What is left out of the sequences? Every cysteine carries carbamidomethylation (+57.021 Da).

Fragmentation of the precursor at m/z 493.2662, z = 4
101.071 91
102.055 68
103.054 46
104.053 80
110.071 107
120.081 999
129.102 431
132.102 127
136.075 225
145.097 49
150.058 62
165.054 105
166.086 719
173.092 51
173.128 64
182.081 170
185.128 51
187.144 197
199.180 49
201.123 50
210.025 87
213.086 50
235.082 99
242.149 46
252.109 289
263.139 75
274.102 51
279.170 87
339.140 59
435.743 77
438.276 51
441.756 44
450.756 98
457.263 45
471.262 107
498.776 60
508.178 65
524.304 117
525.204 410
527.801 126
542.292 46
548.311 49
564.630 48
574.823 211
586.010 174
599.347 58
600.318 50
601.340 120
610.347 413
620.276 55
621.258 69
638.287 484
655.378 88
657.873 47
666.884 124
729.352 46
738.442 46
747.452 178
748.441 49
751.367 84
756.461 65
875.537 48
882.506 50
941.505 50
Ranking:
1. NHSGELLATGDKGGRVVIF: confident, 99%
Molecular formula: C86H140N26O27 | Monoisotopic mass: 1969.0381 Da | Precursor error: -1.2 ppm | Matched intensity: 61% | Cleavages seen: 11 of 18 | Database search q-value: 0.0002 | Source protein: Serine/threonine-protein phosphatase 2A 55 kDa regulatory subunit B alpha isoform (PPP2R2A, P63151) | Protein positions: 37-55 | Protein's organism: Homo sapiens | Order not shown by the fragments: N1-H2, G4-E5, G10-D11, G13-V17
Peak annotations: 166.09 (y1), 279.17 (y2), 747.45 (y7), 875.54 (y8), 438.28 (y8++), 524.30 (y10++), 574.82 (y11++), 610.35 (y12++), 666.88 (y13++), 252.11 (b2), 339.14 (b3), 525.20 (b5), 638.29 (b6), 751.37 (b7), 564.63 (b17+++), 601.34 (y12-H2O++), 657.87 (y13-H2O++), 235.08 (b2-NH3), 508.18 (b5-NH3), 620.28 (b6-H2O), 621.26 (b6-NH3), 145.10 (internal AT-CO), 173.09 (internal AT), 185.13 (internal LA), 274.10 (internal SGE), 102.06 (Imm-E), 110.07 (Imm-H), 120.08 (Imm-F)

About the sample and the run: The sample comes from Homo sapiens. Conditions of this sample: material: prefrontal cortex, sarkosyl-insoluble filament extract; clinical group: FTLD-TDP type C; extract: sarkosyl-insoluble, chymotrypsin digest; fraction: 4. Digestion of the proteins employed chymotrypsin. Spectra were recorded on Q Exactive Plus using HCD fragmentation.